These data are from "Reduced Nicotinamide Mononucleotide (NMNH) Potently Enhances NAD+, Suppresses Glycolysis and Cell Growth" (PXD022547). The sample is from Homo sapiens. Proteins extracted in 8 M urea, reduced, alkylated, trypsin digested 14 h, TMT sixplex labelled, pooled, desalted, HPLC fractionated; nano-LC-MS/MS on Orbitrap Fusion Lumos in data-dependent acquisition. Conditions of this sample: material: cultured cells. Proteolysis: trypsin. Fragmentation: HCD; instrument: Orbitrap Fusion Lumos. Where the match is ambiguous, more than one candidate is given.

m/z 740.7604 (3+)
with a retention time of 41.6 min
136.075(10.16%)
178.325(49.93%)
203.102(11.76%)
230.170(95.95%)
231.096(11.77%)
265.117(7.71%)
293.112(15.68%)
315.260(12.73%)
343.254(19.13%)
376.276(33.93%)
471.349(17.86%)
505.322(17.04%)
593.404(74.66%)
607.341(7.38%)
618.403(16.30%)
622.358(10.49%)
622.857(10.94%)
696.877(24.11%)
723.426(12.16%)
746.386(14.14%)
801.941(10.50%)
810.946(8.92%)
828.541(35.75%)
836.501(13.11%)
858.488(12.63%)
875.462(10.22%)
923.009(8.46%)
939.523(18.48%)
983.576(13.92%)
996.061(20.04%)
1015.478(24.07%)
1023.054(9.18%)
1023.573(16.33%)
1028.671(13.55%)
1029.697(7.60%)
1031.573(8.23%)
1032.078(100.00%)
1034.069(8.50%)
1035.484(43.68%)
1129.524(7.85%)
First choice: LK(tmt)EC(cam)C(cam)DK(tmt)PLLEK(tmt)
Estimated probability: 99%
Calculated monoisotopic mass: 2219.2626 Da
Mass error: -1.5 ppm
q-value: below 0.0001
Taxon: Bos taurus
Residues the ladder does not order: L1-K2, C4-D6, P8-L9
Fragment annotation:
136.075(10.16%) <unknown>
178.325(49.93%) <unknown>
203.102(11.76%) <unknown>
230.170(95.95%) <tag ion>
231.096(11.77%) <unknown>
265.117(7.71%) <unknown>
293.112(15.68%) <unknown>
315.260(12.73%) <unknown>
343.254(19.13%) <unknown>
376.276(33.93%) <y1>
471.349(17.86%) <b2>
505.322(17.04%) <y2>
593.404(74.66%) <y6++>
607.341(7.38%) <unknown>
618.403(16.30%) <y3>
622.358(10.49%) <unknown>
622.857(10.94%) <unknown>
696.877(24.11%) <b7++>
723.426(12.16%) <unknown>
746.386(14.14%) <unknown>
801.941(10.50%) <b9++>
810.946(8.92%) <y9++>
828.541(35.75%) <y5>
836.501(13.11%) <unknown>
858.488(12.63%) <b10++>
875.462(10.22%) <y10++>
923.009(8.46%) <b11++>
939.523(18.48%) <unknown>
983.576(13.92%) <unknown>
996.061(20.04%) <unknown>
1015.478(24.07%) <unknown>
1023.054(9.18%) <unknown>
1023.573(16.33%) <unknown>
1028.671(13.55%) <unknown>
1029.697(7.60%) <unknown>
1031.573(8.23%) <unknown>
1032.078(100.00%) <unknown>
1034.069(8.50%) <unknown>
1035.484(43.68%) <b6>
1129.524(7.85%) <unknown>